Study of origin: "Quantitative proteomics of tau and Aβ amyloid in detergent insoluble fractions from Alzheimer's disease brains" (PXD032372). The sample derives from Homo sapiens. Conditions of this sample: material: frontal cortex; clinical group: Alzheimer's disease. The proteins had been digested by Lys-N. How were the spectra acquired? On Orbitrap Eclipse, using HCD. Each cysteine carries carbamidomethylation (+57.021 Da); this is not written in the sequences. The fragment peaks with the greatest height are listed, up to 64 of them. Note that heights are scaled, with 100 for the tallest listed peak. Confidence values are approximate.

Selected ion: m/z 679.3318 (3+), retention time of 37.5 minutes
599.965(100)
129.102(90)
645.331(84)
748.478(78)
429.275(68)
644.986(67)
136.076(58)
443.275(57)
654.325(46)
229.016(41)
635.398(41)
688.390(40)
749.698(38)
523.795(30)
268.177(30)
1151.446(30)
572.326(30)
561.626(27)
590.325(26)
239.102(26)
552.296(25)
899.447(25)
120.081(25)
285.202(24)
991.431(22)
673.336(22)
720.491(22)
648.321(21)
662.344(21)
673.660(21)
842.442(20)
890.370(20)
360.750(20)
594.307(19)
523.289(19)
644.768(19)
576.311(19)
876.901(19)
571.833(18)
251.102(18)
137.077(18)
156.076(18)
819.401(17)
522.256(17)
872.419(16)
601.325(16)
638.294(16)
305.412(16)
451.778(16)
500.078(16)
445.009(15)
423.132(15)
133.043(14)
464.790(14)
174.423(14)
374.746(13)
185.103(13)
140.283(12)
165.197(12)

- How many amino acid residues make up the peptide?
  Length: 17 residues.

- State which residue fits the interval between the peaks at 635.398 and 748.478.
  The difference is 113.080, which corresponds to leucine or isoleucine (L/I), residue mass 113.084.

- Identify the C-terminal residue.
  Glycine, G.

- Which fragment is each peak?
  239.10 y2, 890.37 y7, 1151.45 y9, 285.20 b2, 635.40 b6, 748.48 b7, 374.75 b7++, 443.28 b8++, 523.29 b9++, 688.39 b12++, 899.45 b15++, 268.18 b2-NH3, 720.49 a7, 673.34 p-H2O+++, 673.66 p-NH3+++, 423.13 internal FCD, 120.08 F immonium, 133.04 C(cam) immonium, 136.08 Y immonium

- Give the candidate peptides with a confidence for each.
  KRPPGVLHCTTKFCDYG
Estimated probability: 0.99